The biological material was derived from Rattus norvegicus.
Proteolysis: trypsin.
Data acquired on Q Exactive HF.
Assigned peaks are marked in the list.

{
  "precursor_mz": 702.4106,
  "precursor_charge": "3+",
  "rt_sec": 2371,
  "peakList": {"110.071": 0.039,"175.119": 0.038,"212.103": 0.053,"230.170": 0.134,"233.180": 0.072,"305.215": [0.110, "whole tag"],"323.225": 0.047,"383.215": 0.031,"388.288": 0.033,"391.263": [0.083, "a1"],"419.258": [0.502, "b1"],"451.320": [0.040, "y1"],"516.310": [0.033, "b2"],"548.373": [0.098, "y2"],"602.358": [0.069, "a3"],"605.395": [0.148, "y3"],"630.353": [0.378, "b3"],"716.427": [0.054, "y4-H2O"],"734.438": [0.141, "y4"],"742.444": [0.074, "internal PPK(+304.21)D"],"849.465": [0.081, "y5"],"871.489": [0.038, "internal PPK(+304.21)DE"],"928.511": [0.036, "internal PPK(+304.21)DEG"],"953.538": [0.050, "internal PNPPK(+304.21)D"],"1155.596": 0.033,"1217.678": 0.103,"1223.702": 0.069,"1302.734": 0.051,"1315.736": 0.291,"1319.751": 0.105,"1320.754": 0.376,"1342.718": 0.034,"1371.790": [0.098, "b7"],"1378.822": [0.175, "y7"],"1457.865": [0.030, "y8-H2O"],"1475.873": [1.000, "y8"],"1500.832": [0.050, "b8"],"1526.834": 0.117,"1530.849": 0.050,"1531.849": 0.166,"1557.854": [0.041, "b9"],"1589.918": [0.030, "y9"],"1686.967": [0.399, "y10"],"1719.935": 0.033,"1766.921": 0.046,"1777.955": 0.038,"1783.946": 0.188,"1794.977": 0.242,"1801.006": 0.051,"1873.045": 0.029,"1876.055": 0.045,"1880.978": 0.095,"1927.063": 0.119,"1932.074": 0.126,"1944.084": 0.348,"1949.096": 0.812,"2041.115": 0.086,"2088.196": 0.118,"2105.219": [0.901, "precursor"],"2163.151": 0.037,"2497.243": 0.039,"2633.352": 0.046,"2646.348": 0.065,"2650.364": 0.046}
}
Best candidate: (+304.21)-NPNPPK(+304.21)DEGPK(+304.21)
Estimated probability: 99%
Mods: a TMTpro tag on the N-terminus, a TMTpro tag on K6 and a TMTpro tag on K11; Precursor error: +0.1 ppm; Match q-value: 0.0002; Observed mass: 2104.210 Da; Residues whose order the peaks leave open: P5-K6